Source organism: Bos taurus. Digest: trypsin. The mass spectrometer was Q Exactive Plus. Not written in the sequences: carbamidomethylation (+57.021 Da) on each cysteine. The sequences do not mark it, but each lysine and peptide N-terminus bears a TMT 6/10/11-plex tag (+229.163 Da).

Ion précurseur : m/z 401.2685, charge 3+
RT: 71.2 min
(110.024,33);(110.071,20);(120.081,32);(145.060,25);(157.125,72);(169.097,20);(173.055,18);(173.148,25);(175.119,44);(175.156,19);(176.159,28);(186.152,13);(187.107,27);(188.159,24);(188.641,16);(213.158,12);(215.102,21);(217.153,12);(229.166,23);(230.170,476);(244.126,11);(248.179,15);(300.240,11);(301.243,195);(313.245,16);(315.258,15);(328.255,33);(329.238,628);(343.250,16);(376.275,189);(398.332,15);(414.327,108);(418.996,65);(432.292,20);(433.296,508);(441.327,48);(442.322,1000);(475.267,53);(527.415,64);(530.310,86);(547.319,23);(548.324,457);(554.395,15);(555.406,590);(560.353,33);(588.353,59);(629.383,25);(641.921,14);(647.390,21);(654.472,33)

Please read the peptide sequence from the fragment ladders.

The neutral mass is 1200.784 Da for the 3+ precursor at m/z 401.2685.

y-ion ladder, read starting at the C-terminus, from H2O plus a proton (19.018):
y1 376.275: +357.257 = K(+229.16)
y2 433.296: +57.021 = G
y3 548.324: +115.028 = D
y4 647.390: +99.066 = V
Remainder from the last y ion to MH+: 554.40 = residues left unassigned

b ions: N-terminus first, starting mass one proton (1.007):
b1 329.238: +328.231 = V with the terminal +229.16
b2 442.322: +113.084 = L/I
b3 555.406: +113.084 = L/I
b4 654.472: +99.066 = V
Last b -> MH+ - H2O (whole peptide): 529.31 = residues left unassigned

Sequence matched: VLLVDGK (theoretical mass 1200.785 Da). Caveat: nothing in these steps tells L from I.

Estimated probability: 99%
Labelled peaks: 145.060 is int DG-CO, 173.055 is int DG, 187.107 is int VD-CO, 188.641 is y1++, 213.158 is int LV, 215.102 is int VD, 217.153 is y2++, 230.170 is tag ion, 301.243 is a1, 329.238 is b1, 376.275 is y1, 414.327 is a2, 433.296 is y2, 442.322 is b2, 527.415 is a3, 530.310 is y3-H2O, 548.324 is y3, 555.406 is b3, 629.383 is y4-H2O, 647.390 is y4, 654.472 is b4